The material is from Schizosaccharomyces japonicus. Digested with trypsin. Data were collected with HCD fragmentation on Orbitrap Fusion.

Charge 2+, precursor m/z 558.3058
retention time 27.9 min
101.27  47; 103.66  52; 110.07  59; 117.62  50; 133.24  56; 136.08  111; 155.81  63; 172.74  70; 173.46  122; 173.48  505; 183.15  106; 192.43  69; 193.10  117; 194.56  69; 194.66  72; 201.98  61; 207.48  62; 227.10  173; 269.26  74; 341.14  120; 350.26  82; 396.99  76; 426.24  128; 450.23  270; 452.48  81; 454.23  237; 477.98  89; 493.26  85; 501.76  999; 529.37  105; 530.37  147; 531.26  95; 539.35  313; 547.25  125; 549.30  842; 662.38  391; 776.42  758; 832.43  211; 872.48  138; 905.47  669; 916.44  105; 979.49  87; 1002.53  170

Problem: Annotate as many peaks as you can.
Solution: y9++ = 501.76; y5 = 549.30; y7 = 776.42; y8 = 905.47; y6 = 662.38; y4 = 450.23; b4 = 454.23; int. PE = 227.10; y9 = 1002.53; a4 = 426.24; int. PEN = 341.14; a2 = 183.15; y9-NH3++ = 493.26

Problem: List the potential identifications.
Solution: LPENIVSSTR (prob. 0.99)